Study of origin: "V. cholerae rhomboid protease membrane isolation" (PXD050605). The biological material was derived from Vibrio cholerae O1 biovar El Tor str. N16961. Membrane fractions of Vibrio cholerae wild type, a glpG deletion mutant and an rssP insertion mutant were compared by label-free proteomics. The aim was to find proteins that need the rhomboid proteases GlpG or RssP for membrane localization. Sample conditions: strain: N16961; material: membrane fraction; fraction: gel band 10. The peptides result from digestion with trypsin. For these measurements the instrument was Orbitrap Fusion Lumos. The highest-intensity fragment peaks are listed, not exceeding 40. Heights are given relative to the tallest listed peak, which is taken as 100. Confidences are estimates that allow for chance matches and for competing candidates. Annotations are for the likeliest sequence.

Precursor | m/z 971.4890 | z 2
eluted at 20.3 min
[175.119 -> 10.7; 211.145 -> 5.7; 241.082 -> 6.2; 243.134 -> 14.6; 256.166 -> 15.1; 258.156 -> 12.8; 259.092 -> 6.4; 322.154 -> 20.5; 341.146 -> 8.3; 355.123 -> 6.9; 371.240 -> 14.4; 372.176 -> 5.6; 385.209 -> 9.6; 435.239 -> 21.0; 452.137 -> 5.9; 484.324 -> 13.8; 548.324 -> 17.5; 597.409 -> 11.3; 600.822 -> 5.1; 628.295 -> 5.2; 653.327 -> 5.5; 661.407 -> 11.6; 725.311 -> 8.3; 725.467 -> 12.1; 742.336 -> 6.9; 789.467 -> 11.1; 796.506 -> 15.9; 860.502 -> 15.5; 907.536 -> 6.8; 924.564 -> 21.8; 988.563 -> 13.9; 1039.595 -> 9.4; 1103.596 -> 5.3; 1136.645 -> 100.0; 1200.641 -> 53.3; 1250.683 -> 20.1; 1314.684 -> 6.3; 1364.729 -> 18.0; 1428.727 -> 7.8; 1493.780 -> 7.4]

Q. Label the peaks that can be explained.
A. y10-CH4SO 1136.645; y10 1200.641; y8-CH4SO 924.564; y3 435.239; y2 322.154; y11-CH4SO 1250.683; y12-CH4SO 1364.729; y4 548.324; y7-CH4SO 796.506; y7 860.502; b3 256.166; int(IE) 243.134; y3-CH4SO 371.240; y8 988.563; y4-CH4SO 484.324; y2-CH4SO 258.156; y6-CH4SO 725.467; y5 661.407; y5-CH4SO 597.409; y6 789.467; y1 175.119; b4 385.209; y9-CH4SO 1039.595; b7-NH3 725.311; int(PDQ) 341.146; y12 1428.727; y13-CH4SO 1493.780; b7 742.336; int(EE) 259.092; y11 1314.684; int(EE-H2O) 241.082; int(IEE) 372.176; int(PDQAQL) 653.327; y9 1103.596; b6 628.295; y10 2+ 600.822

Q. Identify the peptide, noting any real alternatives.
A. AAIEENNPDQAQLLIM(ox)R
Confidence: very strong

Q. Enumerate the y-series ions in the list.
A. y1, y2, y3, y4, y5, y6, y7, y8, y9, y10, y11 and y12.

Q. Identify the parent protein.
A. Penicillin-binding protein activator LpoA (lpoA, Q9KUE0), residues 72 to 88.

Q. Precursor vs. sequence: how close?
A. The m/z should be 971.4886 in theory, so the error is +0.4 ppm.

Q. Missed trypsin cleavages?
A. There are none.